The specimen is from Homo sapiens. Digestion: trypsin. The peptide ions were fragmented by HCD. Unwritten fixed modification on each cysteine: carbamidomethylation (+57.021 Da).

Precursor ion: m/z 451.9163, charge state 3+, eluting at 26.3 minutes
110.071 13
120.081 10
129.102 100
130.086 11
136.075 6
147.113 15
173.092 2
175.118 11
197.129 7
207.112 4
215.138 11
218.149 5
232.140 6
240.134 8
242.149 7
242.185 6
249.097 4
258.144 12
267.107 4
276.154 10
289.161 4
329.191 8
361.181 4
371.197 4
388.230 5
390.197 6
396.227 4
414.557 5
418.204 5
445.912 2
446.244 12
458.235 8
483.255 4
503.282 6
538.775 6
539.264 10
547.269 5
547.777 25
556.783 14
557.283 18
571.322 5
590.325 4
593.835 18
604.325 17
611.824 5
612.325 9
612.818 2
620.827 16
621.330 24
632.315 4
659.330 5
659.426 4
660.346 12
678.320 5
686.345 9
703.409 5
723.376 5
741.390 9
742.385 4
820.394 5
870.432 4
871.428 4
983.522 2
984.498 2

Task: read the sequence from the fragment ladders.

The precursor is at m/z 451.9163, its charge is 3+, and its neutral mass is 1352.727 Da.

Start at 19.018 (water plus a proton) and follow the y series from the C-terminus:
y1 147.113: +128.095 = K
y2 276.154: +129.041 = E
y3 390.197: +114.043 = N
y4 503.282: +113.085 = L/I
y5 604.325: +101.043 = T
y6 741.390: +137.065 = H
y7 870.432: +129.042 = E
y8 983.522: +113.090 = L/I
Subtracting the last y ion from MH+: 370.21 = an unresolved gap

Putting the steps together: <gap 370.21>LEHTLNEK. This is not a full sequence. L = Leu or Ile.

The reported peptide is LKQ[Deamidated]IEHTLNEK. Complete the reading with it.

LKQ[Deamidated] accounts for the 370.21 gap (calc. 370.222).
Calculated mass 1352.730 Da; observed 1352.727 Da.

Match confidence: almost certain
Annotation: y1-H2O = 129.102, y9-H2O++ = 547.777, y10++ isotope = 621.330, y9++ isotope = 557.283, y5 = 604.325, y10++ = 620.827, y1 = 147.113, y9++ = 556.783, imm(H) = 110.071, y2-H2O = 258.144, parent-NH3+++ = 446.244, y1-NH3 = 130.086, y2 = 276.154, y10-NH3++ = 612.325, y6 = 741.390, y4 = 503.282, y3 = 390.197, b2 = 242.185, y6-H2O = 723.376, y10-H2O++ = 611.824, y8-H2O++ = 483.255, y6++ = 371.197, y7 isotope = 871.428, y7 = 870.432, parent-H2O+++ = 445.912, y8 = 983.522